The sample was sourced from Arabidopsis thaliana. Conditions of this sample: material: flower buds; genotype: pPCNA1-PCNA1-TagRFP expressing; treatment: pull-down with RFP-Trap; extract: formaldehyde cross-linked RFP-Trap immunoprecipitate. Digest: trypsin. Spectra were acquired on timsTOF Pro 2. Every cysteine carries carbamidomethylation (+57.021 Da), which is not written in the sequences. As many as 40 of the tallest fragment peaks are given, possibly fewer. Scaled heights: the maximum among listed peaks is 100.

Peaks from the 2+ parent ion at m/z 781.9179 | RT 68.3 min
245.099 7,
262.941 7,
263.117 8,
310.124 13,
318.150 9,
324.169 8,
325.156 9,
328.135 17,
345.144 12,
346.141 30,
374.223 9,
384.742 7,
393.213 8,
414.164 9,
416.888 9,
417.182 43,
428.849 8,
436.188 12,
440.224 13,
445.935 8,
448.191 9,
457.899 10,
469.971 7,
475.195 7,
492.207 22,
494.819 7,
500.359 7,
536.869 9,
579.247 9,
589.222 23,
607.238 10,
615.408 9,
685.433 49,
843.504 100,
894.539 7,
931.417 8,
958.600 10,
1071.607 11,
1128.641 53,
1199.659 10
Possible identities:
1. (fo)-FSTAGDIGTANIVLR | highly likely, 85%
2. something unlisted | less likely, 15%
Modified residues: formylation on the N-terminus | Elemental formula: C68H111N19O23 | Calculated mass: 1561.8100 Da | Intensity explained: 60% | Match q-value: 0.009 | Neutral mass: 1561.821 Da
Marked peaks:
346.141  b3-H2O
384.742  y7-H2O^2+
417.182  b4-H2O
492.207  b5
500.359  y4
589.222  b6-H2O
607.238  b6
685.433  y6
843.504  y8
931.417  b10-H2O
1071.607  y10
1128.641  y11
1199.659  y12